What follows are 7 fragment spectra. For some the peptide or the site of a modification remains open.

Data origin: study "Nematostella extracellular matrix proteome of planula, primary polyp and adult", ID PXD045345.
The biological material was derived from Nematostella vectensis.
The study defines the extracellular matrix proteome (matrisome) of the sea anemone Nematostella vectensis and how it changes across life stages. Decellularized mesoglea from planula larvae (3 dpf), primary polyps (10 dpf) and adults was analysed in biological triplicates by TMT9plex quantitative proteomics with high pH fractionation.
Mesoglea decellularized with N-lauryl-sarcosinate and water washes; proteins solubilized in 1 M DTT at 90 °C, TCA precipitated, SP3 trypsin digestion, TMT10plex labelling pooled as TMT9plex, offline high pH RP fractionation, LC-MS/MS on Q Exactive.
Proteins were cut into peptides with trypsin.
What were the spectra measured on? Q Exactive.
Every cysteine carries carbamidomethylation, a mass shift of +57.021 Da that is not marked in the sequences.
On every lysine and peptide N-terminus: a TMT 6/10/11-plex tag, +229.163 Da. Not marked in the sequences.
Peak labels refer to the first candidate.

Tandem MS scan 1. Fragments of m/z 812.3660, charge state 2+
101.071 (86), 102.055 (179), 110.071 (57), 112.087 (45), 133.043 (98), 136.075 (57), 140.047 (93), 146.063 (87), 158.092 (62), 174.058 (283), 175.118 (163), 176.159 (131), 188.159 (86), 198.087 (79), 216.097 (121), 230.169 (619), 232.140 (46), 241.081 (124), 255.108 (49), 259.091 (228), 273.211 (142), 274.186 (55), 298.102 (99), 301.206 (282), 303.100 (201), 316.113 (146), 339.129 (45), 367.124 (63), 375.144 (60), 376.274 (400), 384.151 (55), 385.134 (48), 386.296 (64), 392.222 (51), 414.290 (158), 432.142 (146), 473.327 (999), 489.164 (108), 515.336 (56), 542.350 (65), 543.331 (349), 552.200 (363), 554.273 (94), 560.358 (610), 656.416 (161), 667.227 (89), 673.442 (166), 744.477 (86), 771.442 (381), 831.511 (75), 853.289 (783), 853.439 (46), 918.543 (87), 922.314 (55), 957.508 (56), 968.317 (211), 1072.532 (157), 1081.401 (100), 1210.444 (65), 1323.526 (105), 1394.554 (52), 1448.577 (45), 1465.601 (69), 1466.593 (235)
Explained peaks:
m/z 175.118: y1
m/z 232.140: y2
m/z 552.200: y4
m/z 667.227: y5
m/z 853.289: y7
m/z 968.317: y8
m/z 1081.401: y9
m/z 1210.444: y10
m/z 1323.526: y11
m/z 301.206: b1
m/z 414.290: b2
m/z 543.331: b3
m/z 656.416: b4
m/z 771.442: b5
m/z 957.508: b7
m/z 1072.532: b8
m/z 158.092: y1-NH3
m/z 375.144: y3-NH3
m/z 273.211: a1
m/z 386.296: a2
m/z 515.336: a3
m/z 102.055: immonium E
m/z 112.087: immonium R-NH3
m/z 133.043: immonium C(cam)
m/z 230.169: cleaved tag
ID: ALELN[+0.9840]GEDCCGR [very strong]
Elemental formula: C61[13C]4H107N18[15N]O25S2; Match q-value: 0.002; Protein's organism: Nematostella vectensis; Stretches of unproven order: G6-E7

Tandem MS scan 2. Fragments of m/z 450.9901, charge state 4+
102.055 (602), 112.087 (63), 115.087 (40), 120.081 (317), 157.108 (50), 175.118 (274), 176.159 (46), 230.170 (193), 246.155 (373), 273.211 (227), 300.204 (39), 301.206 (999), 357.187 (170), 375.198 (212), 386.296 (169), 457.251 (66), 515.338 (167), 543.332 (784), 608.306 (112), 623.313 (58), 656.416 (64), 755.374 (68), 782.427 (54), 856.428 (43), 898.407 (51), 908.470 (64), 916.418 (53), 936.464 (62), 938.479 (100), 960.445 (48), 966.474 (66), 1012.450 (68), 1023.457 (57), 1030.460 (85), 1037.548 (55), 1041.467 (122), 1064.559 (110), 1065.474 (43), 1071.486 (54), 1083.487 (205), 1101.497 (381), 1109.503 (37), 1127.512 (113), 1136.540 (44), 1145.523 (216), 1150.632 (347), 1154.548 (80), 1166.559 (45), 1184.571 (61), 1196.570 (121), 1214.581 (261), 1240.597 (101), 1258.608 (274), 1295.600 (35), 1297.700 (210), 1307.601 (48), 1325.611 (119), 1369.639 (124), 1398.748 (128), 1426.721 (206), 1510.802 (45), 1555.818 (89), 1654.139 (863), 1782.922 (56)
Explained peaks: -
ID: no peptide assigned

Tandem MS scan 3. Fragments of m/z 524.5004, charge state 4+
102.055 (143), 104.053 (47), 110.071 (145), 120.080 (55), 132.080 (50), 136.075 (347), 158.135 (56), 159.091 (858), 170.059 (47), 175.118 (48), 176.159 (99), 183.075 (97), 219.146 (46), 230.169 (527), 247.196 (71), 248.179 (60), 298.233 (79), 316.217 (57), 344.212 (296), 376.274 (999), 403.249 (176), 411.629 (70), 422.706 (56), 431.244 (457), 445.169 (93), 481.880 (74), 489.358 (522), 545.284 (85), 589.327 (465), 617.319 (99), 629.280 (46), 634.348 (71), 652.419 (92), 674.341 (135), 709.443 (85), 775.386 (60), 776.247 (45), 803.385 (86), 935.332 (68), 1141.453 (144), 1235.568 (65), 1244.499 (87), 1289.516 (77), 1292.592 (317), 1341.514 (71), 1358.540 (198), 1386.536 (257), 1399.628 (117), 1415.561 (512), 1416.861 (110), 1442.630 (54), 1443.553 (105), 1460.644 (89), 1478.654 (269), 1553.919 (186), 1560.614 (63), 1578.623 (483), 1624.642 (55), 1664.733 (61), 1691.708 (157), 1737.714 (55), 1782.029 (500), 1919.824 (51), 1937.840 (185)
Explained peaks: -
ID: no peptide assigned

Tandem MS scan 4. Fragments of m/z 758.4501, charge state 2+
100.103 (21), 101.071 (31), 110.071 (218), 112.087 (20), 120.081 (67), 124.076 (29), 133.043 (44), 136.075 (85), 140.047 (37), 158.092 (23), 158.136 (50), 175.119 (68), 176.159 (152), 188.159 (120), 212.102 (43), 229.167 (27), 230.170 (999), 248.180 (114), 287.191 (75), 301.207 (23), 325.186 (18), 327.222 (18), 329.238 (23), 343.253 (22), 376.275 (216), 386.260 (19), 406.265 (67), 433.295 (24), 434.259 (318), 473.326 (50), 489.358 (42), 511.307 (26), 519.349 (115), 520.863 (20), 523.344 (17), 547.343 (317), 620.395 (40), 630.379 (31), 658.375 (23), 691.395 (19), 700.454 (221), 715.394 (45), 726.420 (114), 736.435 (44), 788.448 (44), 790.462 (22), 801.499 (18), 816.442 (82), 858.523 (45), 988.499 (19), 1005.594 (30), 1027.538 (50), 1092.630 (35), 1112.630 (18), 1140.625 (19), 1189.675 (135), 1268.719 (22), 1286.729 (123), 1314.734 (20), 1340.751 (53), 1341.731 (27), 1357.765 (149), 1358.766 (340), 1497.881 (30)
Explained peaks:
m/z 376.275: y1
m/z 489.358: y2
m/z 700.454: y4
m/z 801.499: y5
m/z 858.523: y6
m/z 1005.594: y7
m/z 1092.630: y8
m/z 1189.675: y9
m/z 327.222: b1
m/z 511.307: b3
m/z 658.375: b4
m/z 715.394: b5
m/z 816.442: b6
m/z 1027.538: b8
m/z 1140.625: b9
m/z 406.265: b2-H2O
m/z 630.379: a4
m/z 788.448: a6
m/z 1112.630: a9
m/z 325.186: internal-PNL
m/z 120.081: immonium F
m/z 230.170: cleaved tag
ID: PPSFGTPNLK [very strong]
Elemental formula: C65[13C]8H116N14[15N]2O18; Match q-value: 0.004; Protein's organism: Nematostella vectensis; Stretches of unproven order: P7-N8

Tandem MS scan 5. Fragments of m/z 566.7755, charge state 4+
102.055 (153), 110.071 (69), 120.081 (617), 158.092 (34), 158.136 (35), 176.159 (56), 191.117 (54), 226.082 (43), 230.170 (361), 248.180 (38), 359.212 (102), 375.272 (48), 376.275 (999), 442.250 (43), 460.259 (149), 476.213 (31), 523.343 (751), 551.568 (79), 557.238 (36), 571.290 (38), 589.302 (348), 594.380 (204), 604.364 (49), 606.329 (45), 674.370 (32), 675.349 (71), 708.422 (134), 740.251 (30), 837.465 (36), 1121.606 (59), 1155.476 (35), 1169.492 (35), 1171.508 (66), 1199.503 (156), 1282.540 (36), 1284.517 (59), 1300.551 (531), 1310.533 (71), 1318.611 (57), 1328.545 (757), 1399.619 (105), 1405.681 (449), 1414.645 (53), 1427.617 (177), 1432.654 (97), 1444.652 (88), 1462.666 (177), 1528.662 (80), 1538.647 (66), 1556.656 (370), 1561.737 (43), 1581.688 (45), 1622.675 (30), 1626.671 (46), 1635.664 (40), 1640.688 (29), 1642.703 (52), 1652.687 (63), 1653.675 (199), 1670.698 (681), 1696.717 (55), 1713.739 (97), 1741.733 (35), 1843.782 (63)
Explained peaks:
m/z 376.275: y1
m/z 523.343: y2
m/z 594.380: y3
m/z 708.422: y4
m/z 837.465: y5
m/z 1318.611: y9
m/z 1462.666: y11
m/z 1561.737: y12
m/z 359.212: b1
m/z 460.259: b2
m/z 589.302: b3
m/z 1328.545: b10
m/z 1427.617: b11
m/z 1556.656: b12
m/z 1670.698: b13
m/z 1741.733: b14
m/z 1444.652: y11-H2O
m/z 442.250: b2-H2O
m/z 571.290: b3-H2O
m/z 1310.533: b10-H2O
m/z 1538.647: b12-H2O
m/z 1652.687: b13-H2O
m/z 1653.675: b13-NH3
m/z 1300.551: a10
m/z 1399.619: a11
m/z 1528.662: a12
m/z 1642.703: a13
m/z 1713.739: a14
m/z 102.055: immonium E
m/z 120.081: immonium F
m/z 230.170: cleaved tag
ID: ETENVGSSQEVENAFK with a calcium ion in place of two protons (+37.947 Da) (unlocalised) [strong]
Protein's organism: Nematostella vectensis

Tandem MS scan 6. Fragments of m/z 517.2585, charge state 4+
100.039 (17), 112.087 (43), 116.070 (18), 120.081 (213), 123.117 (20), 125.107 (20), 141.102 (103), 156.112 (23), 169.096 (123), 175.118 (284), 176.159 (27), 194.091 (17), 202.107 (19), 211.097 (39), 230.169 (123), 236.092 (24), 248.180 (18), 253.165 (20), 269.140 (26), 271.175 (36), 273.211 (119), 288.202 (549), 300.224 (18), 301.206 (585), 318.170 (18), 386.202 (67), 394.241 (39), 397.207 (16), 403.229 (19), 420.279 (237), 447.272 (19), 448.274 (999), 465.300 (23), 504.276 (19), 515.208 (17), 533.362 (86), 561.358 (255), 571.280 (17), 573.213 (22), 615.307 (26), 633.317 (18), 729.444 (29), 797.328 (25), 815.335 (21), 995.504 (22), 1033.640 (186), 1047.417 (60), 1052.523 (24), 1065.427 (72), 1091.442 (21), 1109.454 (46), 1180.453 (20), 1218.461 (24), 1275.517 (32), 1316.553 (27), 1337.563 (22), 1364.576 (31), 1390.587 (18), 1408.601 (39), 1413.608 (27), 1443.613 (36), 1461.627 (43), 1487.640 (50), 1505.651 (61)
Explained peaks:
m/z 175.118: y1
m/z 288.202: y2
m/z 403.229: y3
m/z 504.276: y4
m/z 633.317: y5
m/z 1337.563: y11
m/z 1408.601: y12
m/z 1505.651: y13
m/z 301.206: b1
m/z 448.274: b2
m/z 561.358: b3
m/z 729.444: b5
m/z 995.504: b7
m/z 271.175: y2-NH3
m/z 386.202: y3-NH3
m/z 615.307: y5-H2O
m/z 1390.587: y12-H2O
m/z 1487.640: y13-H2O
m/z 273.211: a1
m/z 420.279: a2
m/z 533.362: a3
m/z 141.102: internal-PA-CO
m/z 169.096: internal-PA
m/z 112.087: immonium R-NH3
m/z 120.081: immonium F
m/z 230.169: cleaved tag
ID: AFIPAIDSFGFETDLR and a calcium ion in place of two protons (+37.947 Da), position not fixed by the fragments [strong]
Protein's organism: Nematostella vectensis

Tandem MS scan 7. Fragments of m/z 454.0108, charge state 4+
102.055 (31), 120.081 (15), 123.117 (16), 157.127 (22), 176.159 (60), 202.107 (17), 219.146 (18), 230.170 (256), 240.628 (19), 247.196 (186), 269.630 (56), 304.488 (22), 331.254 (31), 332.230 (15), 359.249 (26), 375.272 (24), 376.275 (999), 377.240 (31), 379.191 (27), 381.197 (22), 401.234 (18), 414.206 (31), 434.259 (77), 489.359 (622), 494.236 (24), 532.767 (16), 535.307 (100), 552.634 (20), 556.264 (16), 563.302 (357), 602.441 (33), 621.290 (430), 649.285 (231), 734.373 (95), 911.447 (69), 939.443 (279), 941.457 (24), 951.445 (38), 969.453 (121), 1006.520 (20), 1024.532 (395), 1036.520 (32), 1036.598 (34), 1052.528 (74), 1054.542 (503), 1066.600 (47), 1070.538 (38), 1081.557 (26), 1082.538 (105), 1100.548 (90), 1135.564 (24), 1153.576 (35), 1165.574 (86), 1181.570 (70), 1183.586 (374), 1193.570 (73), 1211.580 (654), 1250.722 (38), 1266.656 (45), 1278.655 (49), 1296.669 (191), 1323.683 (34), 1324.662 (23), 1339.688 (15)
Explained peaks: -
ID: no confident match